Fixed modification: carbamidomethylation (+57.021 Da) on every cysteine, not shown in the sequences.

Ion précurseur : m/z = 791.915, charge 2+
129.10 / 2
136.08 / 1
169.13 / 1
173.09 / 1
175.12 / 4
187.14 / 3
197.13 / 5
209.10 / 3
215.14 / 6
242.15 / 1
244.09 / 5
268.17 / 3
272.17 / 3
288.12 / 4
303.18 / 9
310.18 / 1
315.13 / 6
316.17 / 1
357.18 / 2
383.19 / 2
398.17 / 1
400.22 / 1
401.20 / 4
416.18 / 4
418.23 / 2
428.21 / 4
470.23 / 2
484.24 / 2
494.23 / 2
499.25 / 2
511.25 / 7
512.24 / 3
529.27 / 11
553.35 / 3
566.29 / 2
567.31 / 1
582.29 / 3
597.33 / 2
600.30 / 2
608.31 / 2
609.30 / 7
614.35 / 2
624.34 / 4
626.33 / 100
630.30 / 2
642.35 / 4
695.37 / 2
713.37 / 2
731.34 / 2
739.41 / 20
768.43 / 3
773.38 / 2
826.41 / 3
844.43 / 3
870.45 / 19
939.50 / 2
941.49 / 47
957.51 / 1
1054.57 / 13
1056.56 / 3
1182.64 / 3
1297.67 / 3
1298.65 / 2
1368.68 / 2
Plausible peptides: {"LTADQIAMLPPEQR": "99%"}
Mods: none
Molecular formula: C68H115N19O22S
Matched intensity: 87%
Backbone bonds with an ion: 11 of 13
Measured neutral mass: 1581.815 Da
Order not fixed by the main ion series: L1-T2, P11-E12
Peak identities: 175.12 (y1), 303.18 (y2), 626.33 (y5), 739.41 (y6), 870.45 (y7), 941.49 (y8), 1182.64 (y10), 1297.67 (y11), 1368.68 (y12), 215.14 (b2), 401.20 (b4), 529.27 (b5), 642.35 (b6), 713.37 (b7), 844.43 (b8), 957.51 (b9), 1054.57 (b10), 608.31 (y5-18), 609.30 (y5-17), 197.13 (b2-18), 268.17 (b3-18), 383.19 (b4-18), 511.25 (b5-18), 512.24 (b5-17), 624.34 (b6-18), 695.37 (b7-18), 826.41 (b8-18), 939.50 (b9-18), 187.14 (a2), 614.35 (a6), 173.09 (TA internal), 242.15 (QI internal), 244.09 (DQ internal), 288.12 (TAD internal), 315.13 (ADQ internal), 316.17 (IAM internal), 357.18 (DQI internal), 416.18 (TADQ internal), 428.21 (ADQI internal)

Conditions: The sample analysed here came from Homo sapiens. Fragment ions were generated by HCD.